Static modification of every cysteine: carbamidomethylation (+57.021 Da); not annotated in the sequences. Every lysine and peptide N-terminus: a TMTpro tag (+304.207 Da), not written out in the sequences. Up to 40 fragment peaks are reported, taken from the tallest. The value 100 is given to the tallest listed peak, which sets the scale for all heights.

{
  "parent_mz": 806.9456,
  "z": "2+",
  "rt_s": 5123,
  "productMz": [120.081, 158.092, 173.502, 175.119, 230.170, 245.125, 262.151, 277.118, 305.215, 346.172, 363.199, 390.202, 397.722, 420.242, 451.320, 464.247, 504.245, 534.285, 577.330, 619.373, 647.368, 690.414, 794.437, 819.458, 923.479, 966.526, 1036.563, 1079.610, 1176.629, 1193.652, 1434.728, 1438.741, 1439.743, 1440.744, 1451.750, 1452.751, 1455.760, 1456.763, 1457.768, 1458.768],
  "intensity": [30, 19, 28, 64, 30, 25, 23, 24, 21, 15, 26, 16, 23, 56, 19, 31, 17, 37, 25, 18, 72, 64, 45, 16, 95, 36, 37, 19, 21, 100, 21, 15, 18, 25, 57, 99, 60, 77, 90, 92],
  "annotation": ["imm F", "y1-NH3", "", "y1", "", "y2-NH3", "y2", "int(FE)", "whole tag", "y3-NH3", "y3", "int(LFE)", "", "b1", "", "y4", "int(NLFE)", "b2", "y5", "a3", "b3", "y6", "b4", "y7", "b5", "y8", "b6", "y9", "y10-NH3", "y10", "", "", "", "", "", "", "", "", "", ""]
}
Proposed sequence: DNLFEIITTSR
ID confidence: 0.99
Error: -1.6 ppm
Bonds covered: 10 of 10
Measured neutral mass: 1611.877 Da
Residues the ladder does not order: none

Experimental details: Taxonomy: Rattus norvegicus. The enzyme used for digestion was trypsin. Setup: Orbitrap Fusion, HCD.